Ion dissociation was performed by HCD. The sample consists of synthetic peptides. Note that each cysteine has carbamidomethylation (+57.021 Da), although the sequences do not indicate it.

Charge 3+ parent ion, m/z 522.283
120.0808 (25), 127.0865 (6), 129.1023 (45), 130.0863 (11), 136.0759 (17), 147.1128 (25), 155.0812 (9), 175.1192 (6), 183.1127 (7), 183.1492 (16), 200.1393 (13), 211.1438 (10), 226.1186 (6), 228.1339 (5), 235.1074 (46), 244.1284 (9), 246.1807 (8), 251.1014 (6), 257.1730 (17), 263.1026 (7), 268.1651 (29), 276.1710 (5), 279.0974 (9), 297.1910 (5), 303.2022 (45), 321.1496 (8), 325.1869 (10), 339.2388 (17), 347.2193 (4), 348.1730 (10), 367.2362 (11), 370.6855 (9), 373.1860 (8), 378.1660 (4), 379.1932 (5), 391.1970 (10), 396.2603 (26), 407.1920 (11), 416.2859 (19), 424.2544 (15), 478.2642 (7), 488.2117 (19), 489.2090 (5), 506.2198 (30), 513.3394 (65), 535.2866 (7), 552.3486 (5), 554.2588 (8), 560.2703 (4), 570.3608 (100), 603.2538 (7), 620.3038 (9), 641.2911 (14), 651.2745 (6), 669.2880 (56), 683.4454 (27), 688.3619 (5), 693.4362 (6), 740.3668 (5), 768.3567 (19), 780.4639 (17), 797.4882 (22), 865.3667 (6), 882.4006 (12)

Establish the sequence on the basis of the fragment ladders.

With m/z 522.283 and charge 3+, the precursor has a neutral mass of 1563.827 Da.

The y ions, taken from the C-terminus, build up from water plus a proton (19.018):
y1 147.1128: +128.0950 = K
y2 246.1807: +99.0679 = V
y3 303.2022: +57.0215 = G
y4 416.2859: +113.0837 = L/I
y5 513.3394: +97.0535 = P
y6 570.3608: +57.0214 = G
y7 683.4454: +113.0846 = L/I
y8 797.4882: +114.0428 = N
End of the y ladder to MH+: 767.35 = a gap, not read here

The b series is read from the N-terminus and starts from a proton (1.007):
b2 263.1026: +262.0953 = a gap that could be D + F, or M + M
b3 391.1970: +128.0944 = K
b4 506.2198: +115.0228 = D
b5 669.2880: +163.0682 = Y
b6 768.3567: +99.0687 = V
b7 882.4006: +114.0439 = N

The steps fix (262.0953 Da)KDYVNLGPLGVK, where a mass stands for residues that they leave open. I and L are not distinguished.

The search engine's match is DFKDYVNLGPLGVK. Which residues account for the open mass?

262.0953 Da is DF, whose residues add up to 262.095.
Calculated mass 1563.830 Da; observed 1563.827 Da.

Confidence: very high
Marked peaks: 147.1128 -> y1, 246.1807 -> y2, 303.2022 -> y3, 416.2859 -> y4, 513.3394 -> y5, 257.1730 -> y5 2+, 570.3608 -> y6, 683.4454 -> y7, 797.4882 -> y8, 263.1026 -> b2, 391.1970 -> b3, 506.2198 -> b4, 669.2880 -> b5, 768.3567 -> b6, 882.4006 -> b7, 129.1023 -> y1-H2O, 130.0863 -> y1-NH3, 780.4639 -> y8-NH3, 373.1860 -> b3-H2O, 488.2117 -> b4-H2O, 651.2745 -> b5-H2O, 865.3667 -> b7-NH3, 235.1074 -> a2, 641.2911 -> a5, 127.0865 -> int(GP-CO), 155.0812 -> int(GP), 183.1492 -> int(PL-CO), 200.1393 -> int(NL-CO), 211.1438 -> int(PL), 228.1339 -> int(NL), 244.1284 -> int(KD), 251.1014 -> int(DY-CO), 268.1651 -> int(LGP), 276.1710 -> int(FK), 279.0974 -> int(DY), 325.1869 -> int(GPLG), 367.2362 -> int(PLGV), 378.1660 -> int(DYV), 407.1920 -> int(KDY), 554.2588 -> int(FKDY), 120.0808 -> Imm-F, 136.0759 -> Imm-Y